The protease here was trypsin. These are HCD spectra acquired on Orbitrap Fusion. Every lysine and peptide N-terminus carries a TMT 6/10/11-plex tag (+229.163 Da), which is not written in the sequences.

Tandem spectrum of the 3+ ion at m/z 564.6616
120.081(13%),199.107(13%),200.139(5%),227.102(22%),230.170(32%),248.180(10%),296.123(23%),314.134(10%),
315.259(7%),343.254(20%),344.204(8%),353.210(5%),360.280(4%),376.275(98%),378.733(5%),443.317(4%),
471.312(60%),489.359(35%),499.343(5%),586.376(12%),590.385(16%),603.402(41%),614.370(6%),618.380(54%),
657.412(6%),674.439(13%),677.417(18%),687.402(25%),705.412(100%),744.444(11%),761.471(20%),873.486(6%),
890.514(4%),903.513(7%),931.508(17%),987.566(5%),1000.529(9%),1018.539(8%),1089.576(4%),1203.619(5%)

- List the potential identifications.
  LQFSPESANIK
Reliability: near certain

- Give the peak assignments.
  705.412: b4; 376.275: y1; 471.312: b2; 618.380: b3; 603.402: y3; 489.359: y2; 230.170: intact tag; 687.402: b4-H2O; 296.123: internal SPE-H2O; 227.102: internal PE; 343.254: b1; 761.471: y5; 677.417: a4; 931.508: b6; 590.385: a3; 120.081: imm F; 199.107: internal PE-CO; 674.439: y4; 586.376: y3-NH3; 744.444: y5-NH3; 314.134: internal SPE; 1000.529: b7-H2O; 1018.539: b7; 315.259: a1; 903.513: a6; 657.412: y4-NH3; 873.486: y6-NH3; 1203.619: b9; 987.566: y7; 443.317: a2; 890.514: y6; 1089.576: b8

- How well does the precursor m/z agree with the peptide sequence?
  Calculated m/z 564.6626 implies an error of -1.8 ppm.

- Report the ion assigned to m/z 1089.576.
  Assignment for m/z 1089.576: b8, i.e. the first 8 residues (LQFSPESA), charge 1+.

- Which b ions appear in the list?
  b1, b2, b3, b4, b6, b7, b8 and b9.